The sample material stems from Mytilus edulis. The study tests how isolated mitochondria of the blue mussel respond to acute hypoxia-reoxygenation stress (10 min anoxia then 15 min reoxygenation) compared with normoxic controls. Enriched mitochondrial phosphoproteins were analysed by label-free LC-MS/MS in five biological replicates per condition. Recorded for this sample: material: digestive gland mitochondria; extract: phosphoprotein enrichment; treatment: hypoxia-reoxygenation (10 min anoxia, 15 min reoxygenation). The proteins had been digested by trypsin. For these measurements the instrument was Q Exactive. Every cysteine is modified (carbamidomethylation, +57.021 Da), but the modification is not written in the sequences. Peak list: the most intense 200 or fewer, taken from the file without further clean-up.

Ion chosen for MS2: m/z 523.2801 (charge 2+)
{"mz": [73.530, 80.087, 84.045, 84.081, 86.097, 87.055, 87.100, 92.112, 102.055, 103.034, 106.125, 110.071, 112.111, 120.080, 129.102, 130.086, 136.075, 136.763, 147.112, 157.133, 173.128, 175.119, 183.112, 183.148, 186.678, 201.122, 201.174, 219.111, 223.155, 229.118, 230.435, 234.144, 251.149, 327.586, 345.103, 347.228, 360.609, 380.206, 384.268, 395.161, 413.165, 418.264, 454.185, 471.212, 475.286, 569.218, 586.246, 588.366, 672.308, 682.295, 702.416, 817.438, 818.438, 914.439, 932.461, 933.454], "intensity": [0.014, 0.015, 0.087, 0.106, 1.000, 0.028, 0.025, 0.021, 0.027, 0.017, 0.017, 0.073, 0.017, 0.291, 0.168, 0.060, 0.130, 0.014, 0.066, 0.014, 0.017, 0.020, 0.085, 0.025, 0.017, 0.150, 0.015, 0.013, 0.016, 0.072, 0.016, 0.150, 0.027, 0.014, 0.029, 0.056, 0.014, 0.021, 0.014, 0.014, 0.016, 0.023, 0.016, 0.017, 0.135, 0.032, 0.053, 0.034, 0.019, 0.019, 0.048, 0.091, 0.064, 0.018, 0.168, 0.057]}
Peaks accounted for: [(86.097, "L/I immonium"), (932.461, "y(9)"), (129.102, "y(1)-H2O"), (234.144, "y(2)"), (201.122, "a(2)"), (475.286, "y(5)"), (84.081, "K-NH3 immonium"), (817.438, "y(8)"), (229.118, "b(2)"), (147.112, "y(1)"), (818.438, "y(8) isotope"), (130.086, "y(1)-NH3"), (347.228, "y(3)"), (702.416, "y(7)"), (588.366, "y(6)"), (345.103, "int DDN"), (87.055, "N immonium"), (87.100, "L/I immonium isotope"), (418.264, "y(4)"), (682.295, "b(7)-NH3")]
Peptide: IDDNLGAISK
Assignment confidence: 99%
PTMs: none
Formula: C44H76N12O17
Calculated mass: 1044.5451 Da
Precursor error: +0.5 ppm
Intensity explained: 66%
Taxon: Mytilus edulis
Observed mass: 1044.546 Da